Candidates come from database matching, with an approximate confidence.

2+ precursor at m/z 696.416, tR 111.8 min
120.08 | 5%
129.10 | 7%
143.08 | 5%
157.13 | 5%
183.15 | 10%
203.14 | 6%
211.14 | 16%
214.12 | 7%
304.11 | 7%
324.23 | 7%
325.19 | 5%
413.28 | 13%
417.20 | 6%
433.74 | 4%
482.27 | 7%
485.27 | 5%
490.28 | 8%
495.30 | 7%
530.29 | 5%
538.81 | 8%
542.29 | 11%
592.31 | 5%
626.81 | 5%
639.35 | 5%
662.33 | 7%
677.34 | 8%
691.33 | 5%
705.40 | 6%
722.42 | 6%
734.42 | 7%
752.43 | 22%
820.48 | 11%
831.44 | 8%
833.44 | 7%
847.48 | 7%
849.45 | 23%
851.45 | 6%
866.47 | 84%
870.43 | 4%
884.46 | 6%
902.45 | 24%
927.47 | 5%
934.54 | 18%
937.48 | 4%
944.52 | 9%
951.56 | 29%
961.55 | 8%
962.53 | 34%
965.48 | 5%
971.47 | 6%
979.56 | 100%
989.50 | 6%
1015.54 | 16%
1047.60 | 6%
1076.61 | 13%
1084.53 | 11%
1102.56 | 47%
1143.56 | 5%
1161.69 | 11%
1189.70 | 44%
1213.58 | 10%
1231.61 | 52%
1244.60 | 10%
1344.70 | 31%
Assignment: KEGGLGPLNIPLLA (prob. 99%)
Mods: none
Share of listed intensity explained: 52%
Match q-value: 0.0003
Protein's organism: Mus musculus
Matched peaks:
120.08 | 5% unassigned
129.10 | 7% unassigned
143.08 | 5% unassigned
157.13 | 5% unassigned
183.15 | 10% internal PL-CO
203.14 | 6% y(2)
211.14 | 16% internal PL
214.12 | 7% unassigned
304.11 | 7% unassigned
324.23 | 7% internal IPL
325.19 | 5% internal PLN
413.28 | 13% y(4)
417.20 | 6% unassigned
433.74 | 4% b(9) 2+
482.27 | 7% unassigned
485.27 | 5% b(5)
490.28 | 8% b(10) 2+
495.30 | 7% unassigned
530.29 | 5% unassigned
538.81 | 8% b(11) 2+
542.29 | 11% b(6)
592.31 | 5% unassigned
626.81 | 5% unassigned
639.35 | 5% b(7)
662.33 | 7% unassigned
677.34 | 8% unassigned
691.33 | 5% unassigned
705.40 | 6% unassigned
722.42 | 6% unassigned
734.42 | 7% b(8)-H2O
752.43 | 22% b(8)
820.48 | 11% unassigned
831.44 | 8% unassigned
833.44 | 7% unassigned
847.48 | 7% unassigned
849.45 | 23% b(9)-NH3
851.45 | 6% unassigned
866.47 | 84% b(9)
870.43 | 4% unassigned
884.46 | 6% unassigned
902.45 | 24% unassigned
927.47 | 5% unassigned
934.54 | 18% unassigned
937.48 | 4% unassigned
944.52 | 9% unassigned
951.56 | 29% a(10)
961.55 | 8% b(10)-H2O
962.53 | 34% b(10)-NH3
965.48 | 5% unassigned
971.47 | 6% unassigned
979.56 | 100% b(10)
989.50 | 6% unassigned
1015.54 | 16% unassigned
1047.60 | 6% unassigned
1076.61 | 13% b(11)
1084.53 | 11% unassigned
1102.56 | 47% unassigned
1143.56 | 5% unassigned
1161.69 | 11% unassigned
1189.70 | 44% b(12)
1213.58 | 10% unassigned
1231.61 | 52% unassigned
1244.60 | 10% unassigned
1344.70 | 31% unassigned

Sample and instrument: The specimen is from Mus musculus. Conditions of this sample: strain: CBB6F1; material: mandible (dentary); genotype: wild type; treatment: post-mortem at 21 °C; time: 24 h post-mortem. The digest was prepared with trypsin. Acquisition instrument: Q Exactive.